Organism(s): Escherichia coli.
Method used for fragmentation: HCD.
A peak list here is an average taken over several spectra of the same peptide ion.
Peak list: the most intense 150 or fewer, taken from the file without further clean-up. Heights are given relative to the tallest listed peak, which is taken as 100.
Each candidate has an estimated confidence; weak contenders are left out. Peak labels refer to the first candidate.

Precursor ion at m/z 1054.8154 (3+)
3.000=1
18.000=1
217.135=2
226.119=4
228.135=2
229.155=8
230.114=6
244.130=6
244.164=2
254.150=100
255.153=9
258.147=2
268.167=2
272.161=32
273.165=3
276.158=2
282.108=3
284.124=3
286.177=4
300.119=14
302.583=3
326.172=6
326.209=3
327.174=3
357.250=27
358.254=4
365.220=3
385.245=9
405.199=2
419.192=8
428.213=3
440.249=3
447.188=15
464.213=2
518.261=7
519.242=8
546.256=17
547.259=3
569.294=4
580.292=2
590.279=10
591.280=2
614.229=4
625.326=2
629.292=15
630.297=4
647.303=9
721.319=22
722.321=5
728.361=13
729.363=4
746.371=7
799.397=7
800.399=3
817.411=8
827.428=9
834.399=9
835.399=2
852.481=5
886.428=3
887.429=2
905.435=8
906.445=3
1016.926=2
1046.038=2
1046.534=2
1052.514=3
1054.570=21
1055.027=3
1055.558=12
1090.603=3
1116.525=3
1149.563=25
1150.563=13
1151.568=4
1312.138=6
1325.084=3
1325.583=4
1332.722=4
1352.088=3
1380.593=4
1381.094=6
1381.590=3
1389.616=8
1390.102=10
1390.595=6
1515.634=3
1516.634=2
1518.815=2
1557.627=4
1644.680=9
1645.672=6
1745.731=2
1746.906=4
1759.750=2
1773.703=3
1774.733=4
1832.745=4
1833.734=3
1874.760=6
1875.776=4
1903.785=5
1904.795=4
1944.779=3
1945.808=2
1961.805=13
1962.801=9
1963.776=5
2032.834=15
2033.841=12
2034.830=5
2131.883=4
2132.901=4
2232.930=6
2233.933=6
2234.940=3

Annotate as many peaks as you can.
y2 +EK (276.158), y3 +E (405.199), y4 +N (519.242), y5 +A (590.279), y6 +M (721.319), y7 +I (834.399), y8 +A (905.435), y9 +F (1052.514), y10 +P (1149.563), y11 +C(gsh) (1557.627), y12 +S (1644.680), y13 +E (1773.703), y14 +T (1874.760), y15 +S (1961.805), y16 +A (2032.834), y16(2+) (1016.926), y17 +V (2131.883), y18 +T (2232.930), y23(2+) (1389.616), b3 +VTA (272.161), b4 +I (385.245), y2-H2O (258.147), y15-NH3 (1944.779), y23-H2O(2+) (1380.593), b3-H2O (254.150), a3 (244.164), a4 (357.250), TAI-H2O internal (268.167), PSD-H2O internal (282.108), TAI internal (286.177), PSD internal (300.119), PSDF internal (447.188), PSDFV internal (546.256), PSDFVT internal (647.303), b3-H2O+i (255.153), b3+i (273.165), a4+i (358.254), PSDFV internal+i (547.259), y5+i (591.280), y6+i (722.321), y7+i (835.399), y8+i (906.445), y10+i (1150.563), y10+2i (1151.568), y23-H2O(2+)+i (1381.094), y23-H2O(2+)+2i (1381.590), y23(2+)+i (1390.102), y23(2+)+2i (1390.595), y12+i (1645.672), y13+i (1774.733), y14+i (1875.776), y15-NH3+i (1945.808), y15+i (1962.801), y15+2i (1963.776), y16+i (2033.841), y16+2i (2034.830), y17+i (2132.901), y18+i (2233.933), y18+2i (2234.940)

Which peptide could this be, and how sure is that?
VTAIPSDFVTVASTESC(gsh)PFAIMANEEK
Confidence in the match: 0.99

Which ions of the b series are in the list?
b3 and b4.